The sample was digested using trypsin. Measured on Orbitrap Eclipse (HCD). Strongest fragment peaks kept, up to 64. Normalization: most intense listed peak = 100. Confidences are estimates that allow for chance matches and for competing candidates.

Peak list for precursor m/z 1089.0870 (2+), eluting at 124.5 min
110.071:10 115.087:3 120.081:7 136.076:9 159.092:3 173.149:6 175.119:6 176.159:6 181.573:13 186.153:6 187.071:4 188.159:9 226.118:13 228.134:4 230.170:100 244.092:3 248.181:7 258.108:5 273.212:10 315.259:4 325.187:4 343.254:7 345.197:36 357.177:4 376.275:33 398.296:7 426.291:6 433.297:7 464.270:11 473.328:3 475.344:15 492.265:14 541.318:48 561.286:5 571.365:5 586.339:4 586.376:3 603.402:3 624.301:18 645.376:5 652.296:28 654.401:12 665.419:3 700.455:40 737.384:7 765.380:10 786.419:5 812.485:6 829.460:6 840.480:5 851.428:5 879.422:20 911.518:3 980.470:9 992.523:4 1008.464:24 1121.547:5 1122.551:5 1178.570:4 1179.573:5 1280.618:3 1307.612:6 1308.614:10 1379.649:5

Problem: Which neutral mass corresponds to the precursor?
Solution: (m/z − 1.00728) × 2 = 2176.159 Da.

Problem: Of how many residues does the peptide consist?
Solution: It contains 15 residues.

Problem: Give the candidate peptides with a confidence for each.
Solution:
1) (+229.16)-DFC(+57.02)LNEIGEAVPQVK(+229.16) (99%)

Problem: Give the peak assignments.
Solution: 376.275 y1, 475.344 y2, 603.402 y3, 700.455 y4, 345.197 b1, 492.265 b2, 652.296 b3, 765.380 b4, 879.422 b5, 1008.464 b6, 1121.547 b7, 1178.570 b8, 1307.612 b9, 586.376 y3-NH3, 464.270 a2, 624.301 a3, 737.384 a4, 851.428 a5, 980.470 a6, 258.108 int GEA, 325.187 int VPQ, 357.177 int LNE, 120.081 Imm-F, 230.170 tag ion, 1122.551 b7 M+1, 1179.573 b8 M+1, 1308.614 b9 M+1

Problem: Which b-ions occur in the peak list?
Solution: b1, b2, b3, b4, b5, b6, b7, b8 and b9.

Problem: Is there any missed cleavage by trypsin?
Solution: None were missed.

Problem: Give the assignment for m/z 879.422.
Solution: Ion b5 is the peak at m/z 879.422: the first 5 residues (DFCLN), charge 1+.

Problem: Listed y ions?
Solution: y1, y2, y3 and y4.